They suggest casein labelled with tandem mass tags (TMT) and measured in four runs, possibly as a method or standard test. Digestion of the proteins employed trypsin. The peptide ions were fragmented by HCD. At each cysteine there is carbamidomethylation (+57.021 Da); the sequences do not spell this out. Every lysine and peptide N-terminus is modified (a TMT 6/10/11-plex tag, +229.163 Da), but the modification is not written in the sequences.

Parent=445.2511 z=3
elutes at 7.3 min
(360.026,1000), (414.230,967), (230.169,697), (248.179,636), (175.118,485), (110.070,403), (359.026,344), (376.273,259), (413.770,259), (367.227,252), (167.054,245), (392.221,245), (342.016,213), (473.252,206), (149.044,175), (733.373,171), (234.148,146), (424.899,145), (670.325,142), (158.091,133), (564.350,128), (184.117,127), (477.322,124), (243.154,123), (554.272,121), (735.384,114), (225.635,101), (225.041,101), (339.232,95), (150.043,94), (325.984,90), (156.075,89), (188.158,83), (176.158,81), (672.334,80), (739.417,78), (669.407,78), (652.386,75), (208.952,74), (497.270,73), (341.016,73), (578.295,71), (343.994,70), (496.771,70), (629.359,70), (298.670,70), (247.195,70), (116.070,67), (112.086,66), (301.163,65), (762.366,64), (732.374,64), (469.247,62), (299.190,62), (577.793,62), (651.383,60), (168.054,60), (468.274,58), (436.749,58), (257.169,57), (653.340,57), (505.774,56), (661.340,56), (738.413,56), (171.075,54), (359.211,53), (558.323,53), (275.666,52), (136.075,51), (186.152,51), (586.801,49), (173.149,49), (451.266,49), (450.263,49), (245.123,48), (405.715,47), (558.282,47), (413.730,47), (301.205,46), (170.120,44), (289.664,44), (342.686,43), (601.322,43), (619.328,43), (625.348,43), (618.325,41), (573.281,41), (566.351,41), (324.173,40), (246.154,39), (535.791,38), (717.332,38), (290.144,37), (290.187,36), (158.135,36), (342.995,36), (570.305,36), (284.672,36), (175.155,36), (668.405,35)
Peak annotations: 110.07 -> immonium H, 184.12 -> b1 2+, 225.64 -> b2-H2O 2+, 230.17 -> whole tag, 289.66 -> b3-H2O 2+, 298.67 -> b3 2+, 339.23 -> a1, 367.23 -> b1, 376.27 -> y1, 450.26 -> b2-H2O, 468.27 -> b2, 477.32 -> y2, 564.35 -> y3, 651.38 -> y4, 738.41 -> y5
Ranking:
1. HTQSSSTK - 0.99
Precursor mass error: -6.6 ppm; Explained intensity: 21%; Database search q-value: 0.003; Measured neutral mass: 1332.731 Da; Residues whose order the peaks leave open: none